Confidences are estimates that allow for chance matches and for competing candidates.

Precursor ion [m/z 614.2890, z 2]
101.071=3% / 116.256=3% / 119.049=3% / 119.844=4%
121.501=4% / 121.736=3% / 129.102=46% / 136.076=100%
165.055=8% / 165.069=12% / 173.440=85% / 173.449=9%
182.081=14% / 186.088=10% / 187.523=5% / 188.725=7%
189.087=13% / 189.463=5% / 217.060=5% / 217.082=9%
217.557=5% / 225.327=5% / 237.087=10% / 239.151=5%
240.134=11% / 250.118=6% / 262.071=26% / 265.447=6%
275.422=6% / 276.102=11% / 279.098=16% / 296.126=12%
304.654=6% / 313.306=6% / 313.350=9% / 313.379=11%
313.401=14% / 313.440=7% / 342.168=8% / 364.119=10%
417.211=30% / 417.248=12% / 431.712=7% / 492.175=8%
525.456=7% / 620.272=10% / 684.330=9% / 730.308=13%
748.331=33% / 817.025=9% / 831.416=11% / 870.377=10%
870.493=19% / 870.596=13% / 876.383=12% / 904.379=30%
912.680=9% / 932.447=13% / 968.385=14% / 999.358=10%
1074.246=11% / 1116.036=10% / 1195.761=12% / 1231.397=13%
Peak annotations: 182.081 = y1; 296.126 = y2; 217.082 = b2; 364.119 = b3; 492.175 = b4; 620.272 = b5; 748.331 = b6; 932.447 = b8; 279.098 = y2-17; 684.330 = b6-64; 730.308 = b6-18; 189.087 = a2; 101.071 = imm(Q); 136.076 = imm(Y)
Suggested sequence: SEM(+15.99)QKQLANY (99%)
Mods: oxidation on M3
Molecular formula: C51H82N14O19S
Theoretical neutral mass: 1226.5601 Da
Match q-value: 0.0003
Protein match: Dynein regulatory complex subunit 4 (GAS8, O95995)
Protein positions: 291-300
Organism: Homo sapiens

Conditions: Sample origin: Homo sapiens. The analysis was done without digesting the sample with a protease. MS/MS acquired on Orbitrap Fusion.